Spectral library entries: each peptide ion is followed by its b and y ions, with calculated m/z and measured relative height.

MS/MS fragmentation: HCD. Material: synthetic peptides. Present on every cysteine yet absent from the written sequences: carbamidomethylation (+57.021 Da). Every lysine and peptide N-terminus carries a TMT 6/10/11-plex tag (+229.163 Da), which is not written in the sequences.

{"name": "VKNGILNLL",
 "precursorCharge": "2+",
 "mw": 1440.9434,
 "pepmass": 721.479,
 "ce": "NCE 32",
 "mz_array": [245.186,329.239,359.229,429.284,485.826,542.368,585.397,599.390,655.932,686.497,857.561,970.645,1083.729,1113.719,1197.772],
 "intensity_array": [0.04,0.04,0.01,0.04,0.23,0.32,0.05,1.00,0.60,0.02,0.01,0.05,0.04,0.02,0.02],
 "ion": ["y2","b1","y3","b4++","b5++","b6++","y5","b7++","b8++","b2","b4","b5","b6","y8","b7"]}

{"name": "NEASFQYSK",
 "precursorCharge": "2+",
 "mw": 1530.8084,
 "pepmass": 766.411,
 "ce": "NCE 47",
 "mz_array": [344.213,376.276,463.308,473.256,544.293,626.371,631.325,754.430,778.393,901.498,906.452,988.530],
 "intensity_array": [0.94,0.34,0.34,1.00,0.50,0.14,0.44,0.04,0.12,0.03,0.10,0.02],
 "ion": ["b1","y1","y2","b2","b3","y3","b4","y4","b5","y5","b6","y6"]}

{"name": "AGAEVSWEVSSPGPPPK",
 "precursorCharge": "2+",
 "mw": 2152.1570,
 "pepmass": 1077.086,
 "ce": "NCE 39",
 "mz_array": [376.276,429.266,473.328,558.308,570.381,657.377,667.434,744.409,821.508,908.540,930.488,1059.531,1158.599,1245.631],
 "intensity_array": [0.40,0.18,0.24,0.79,0.62,0.63,0.90,0.54,1.00,0.37,0.28,0.65,0.29,0.27],
 "ion": ["y1","b3","y2","b4","y3","b5","y4","b6","y6","y7","b7","b8","b9","b10"]}

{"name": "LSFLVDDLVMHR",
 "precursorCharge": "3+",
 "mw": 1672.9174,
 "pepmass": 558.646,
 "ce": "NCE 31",
 "mz_array": [175.119,222.113,271.647,312.178,328.189,385.703,430.286,443.218,492.750,542.287,577.355,655.371,690.439,770.398,789.507,885.425,904.534,984.493,1019.561,1097.577,1132.645,1231.714],
 "intensity_array": [0.16,0.02,0.07,0.15,0.09,0.08,0.18,0.61,0.09,0.51,0.80,0.20,1.00,0.21,0.11,0.56,0.07,0.12,0.27,0.01,0.05,0.01],
 "ion": ["y1","y3++","y4++","y2","y5++","y6++","b2","y3","y8++","y4","b3","y5","b4","y6","b5","y7","b6","y8","b7","y9","b8","b9"]}

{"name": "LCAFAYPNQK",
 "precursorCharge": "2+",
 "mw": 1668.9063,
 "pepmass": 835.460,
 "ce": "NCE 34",
 "mz_array": [343.254,376.276,503.285,504.334,574.322,584.322,618.377,715.430,721.390,792.428,878.493,949.530,955.491,1096.599,1166.587,1167.636,1294.645,1327.667],
 "intensity_array": [0.29,0.19,0.20,0.10,0.21,0.01,0.04,1.00,0.34,0.52,0.27,0.19,0.54,0.11,0.04,0.08,0.03,0.14],
 "ion": ["b1","y1","b2","y2","b3","y8++","y3","y4","b4","b5","y5","y6","b6","y7","b8","y8","b9","y9"]}

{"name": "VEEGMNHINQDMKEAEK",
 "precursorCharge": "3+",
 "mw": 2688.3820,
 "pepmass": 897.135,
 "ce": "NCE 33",
 "mz_array": [329.239,376.276,458.281,505.318,513.747,531.832,576.355,587.324,597.352,627.311,644.345,705.398,748.854,775.386,775.916,832.458,889.429,900.988,1026.488,1057.524,1062.656,1139.572,1193.696,1253.615,1308.723,1436.782,1496.700,1550.825],
 "intensity_array": [0.41,0.76,0.46,0.23,0.16,0.07,0.36,0.35,0.58,0.08,0.35,0.28,0.06,0.41,0.13,0.14,1.00,0.08,0.44,0.07,0.08,0.15,0.15,0.11,0.11,0.06,0.17,0.15],
 "ion": ["b1","y1","b2","y2","b7++","y5++","y3","b3","y6++","b9++","b4","y4","b11++","b5","y9++","y10++","b6","y11++","b7","b14++","y5","b8","y6","b9","y7","y8","b11","y9"]}

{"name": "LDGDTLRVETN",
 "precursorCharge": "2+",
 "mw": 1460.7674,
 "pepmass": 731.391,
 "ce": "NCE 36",
 "mz_array": [133.061,234.108,343.254,363.151,458.281,500.785,515.303,550.319,614.840,618.321,630.330,665.364,731.377,832.452,844.461,947.479,1004.501,1119.528],
 "intensity_array": [0.02,0.03,0.04,0.01,0.11,0.06,0.01,0.01,0.07,0.01,0.13,0.03,1.00,0.07,0.02,0.01,0.05,0.02],
 "ion": ["y1","y2","b1","y3","b2","b7++","b3","b8++","b9++","y5","b4","b10++","b5","y7","b6","y8","y9","y10"]}

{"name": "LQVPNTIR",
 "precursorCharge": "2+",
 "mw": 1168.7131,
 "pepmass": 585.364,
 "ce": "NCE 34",
 "mz_array": [175.119,288.203,343.254,389.251,471.313,570.381,600.346,699.415,781.477,827.473,882.525,995.609],
 "intensity_array": [0.83,0.08,0.46,0.04,0.54,1.00,0.42,0.12,0.12,0.33,0.21,0.12],
 "ion": ["y1","y2","b1","y3","b2","b3","y5","y6","b5","y7","b6","b7"]}

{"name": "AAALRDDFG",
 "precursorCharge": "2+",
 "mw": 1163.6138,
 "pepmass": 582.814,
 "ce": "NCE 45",
 "mz_array": [223.108,301.207,356.737,372.244,414.250,443.282,471.764,556.366,609.263,722.347,793.384,864.421],
 "intensity_array": [0.10,0.28,0.10,0.46,0.16,1.00,0.28,0.30,0.03,0.03,0.04,0.09],
 "ion": ["y2","b1","b5++","b2","b6++","b3","b7++","b4","y5","y6","y7","y8"]}

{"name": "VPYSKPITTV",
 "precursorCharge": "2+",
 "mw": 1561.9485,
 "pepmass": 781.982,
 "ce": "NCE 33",
 "mz_array": [320.182,329.239,426.291,517.326,530.318,565.852,589.355,617.866,622.394,672.918,676.387,723.442,887.576,974.608,1033.645,1137.672,1234.724],
 "intensity_array": [0.01,1.00,0.01,0.14,0.05,0.01,0.02,0.11,0.16,0.14,0.02,0.11,0.04,0.04,0.02,0.02,0.49],
 "ion": ["y3","b1","b2","b5++","y5","b6++","b3","y9++","b7++","b8++","b4","b9++","y6","y7","b5","y8","y9"]}

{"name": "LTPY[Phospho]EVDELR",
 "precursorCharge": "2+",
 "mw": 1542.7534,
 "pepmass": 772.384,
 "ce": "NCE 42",
 "mz_array": [175.119,288.203,343.254,417.246,444.302,532.273,550.737,631.341,760.384,784.384,913.427,1012.495,1100.466,1127.522,1201.514],
 "intensity_array": [0.94,1.00,0.96,0.94,0.81,0.15,0.06,0.18,0.08,0.07,0.11,0.02,0.19,0.07,0.06],
 "ion": ["y1","y2","b1","y3","b2","y4","y8++","y5","y6","b4","b5","b6","y8","b7","y9"]}

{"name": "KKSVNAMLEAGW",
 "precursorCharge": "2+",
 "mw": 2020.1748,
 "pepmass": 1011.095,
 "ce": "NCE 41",
 "mz_array": [205.097,262.119,333.156,587.428,658.437,723.957,780.499,845.020,880.539,909.050,944.686,1031.718,1244.829,1315.866,1446.907],
 "intensity_array": [0.14,0.15,0.01,0.17,1.00,0.70,0.22,0.21,0.03,0.02,0.03,0.02,0.06,0.03,0.02],
 "ion": ["y1","y2","y3","b1","b6++","b7++","b8++","b9++","b10++","b11++","b2","b3","b5","b6","b7"]}

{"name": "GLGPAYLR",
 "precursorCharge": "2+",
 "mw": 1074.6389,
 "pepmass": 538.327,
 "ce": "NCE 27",
 "mz_array": [175.119,287.192,288.203,395.235,400.276,451.266,457.297,619.356,625.387,676.378,788.450,789.462,901.534],
 "intensity_array": [1.00,0.12,0.04,0.05,0.20,0.09,0.13,0.10,0.46,0.20,0.53,0.19,0.40],
 "ion": ["y1","b1","y2","y7++","b2","y3","b3","y5","b5","y6","b6","y7","b7"]}